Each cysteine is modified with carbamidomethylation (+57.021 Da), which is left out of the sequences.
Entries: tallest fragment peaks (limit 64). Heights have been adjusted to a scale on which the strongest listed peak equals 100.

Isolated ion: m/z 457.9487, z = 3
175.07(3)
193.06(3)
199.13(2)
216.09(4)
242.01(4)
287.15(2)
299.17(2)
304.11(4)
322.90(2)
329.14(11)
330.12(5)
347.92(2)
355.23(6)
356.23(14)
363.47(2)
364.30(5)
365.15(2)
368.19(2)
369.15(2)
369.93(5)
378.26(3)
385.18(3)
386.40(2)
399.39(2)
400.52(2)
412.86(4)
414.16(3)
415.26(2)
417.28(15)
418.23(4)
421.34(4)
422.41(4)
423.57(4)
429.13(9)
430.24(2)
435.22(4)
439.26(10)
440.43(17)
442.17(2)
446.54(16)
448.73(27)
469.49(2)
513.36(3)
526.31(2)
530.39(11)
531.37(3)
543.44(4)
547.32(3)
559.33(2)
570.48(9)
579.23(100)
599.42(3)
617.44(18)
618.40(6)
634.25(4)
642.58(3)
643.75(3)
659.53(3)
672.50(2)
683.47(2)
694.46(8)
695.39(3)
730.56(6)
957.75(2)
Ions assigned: [(175.07, "y1"), (216.09, "b2"), (304.11, "y2"), (378.26, "b7^2+"), (417.28, "y3"), (418.23, "y3 isotope"), (429.13, "y11^3+"), (530.39, "y4"), (531.37, "y4 isotope"), (543.44, "y9^2+"), (579.23, "y10^2+"), (617.44, "y5"), (618.40, "y5 isotope"), (642.58, "b6"), (730.56, "y6"), (957.75, "y8")]
Assignment: SKAKVQLSLLER [0.99]
Theoretical neutral mass: 1370.8245 Da | Precursor mass error: -0.2 ppm | Bond coverage: 10 of 11 | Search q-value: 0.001 | From protein: Monofunctional C1-tetrahydrofolate synthase, mitochondrial (Mthfd1l, Q3V3R1) | Location: 393-404 | Order taken from the database: V5-Q6

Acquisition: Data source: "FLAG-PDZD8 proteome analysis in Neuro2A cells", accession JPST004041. Origin (species): Mus musculus. The study identifies proteins that associate with PDZD8 in mouse Neuro2A cells. FLAG-PDZD8 complexes were purified from cells stably expressing FLAG-PDZD8 or an empty control vector and analysed by shotgun proteomics; peptides found in the control were subtracted from those in the FLAG-PDZD8 pull-down. The sample: strain: Neuro2A; material: cells; extract: anti-FLAG immunoprecipitate, SDS-PAGE. Digestion of the proteins employed trypsin. Data acquired on LTQ Orbitrap. Low-resolution MS/MS; allow 0.5 m/z on fragment masses.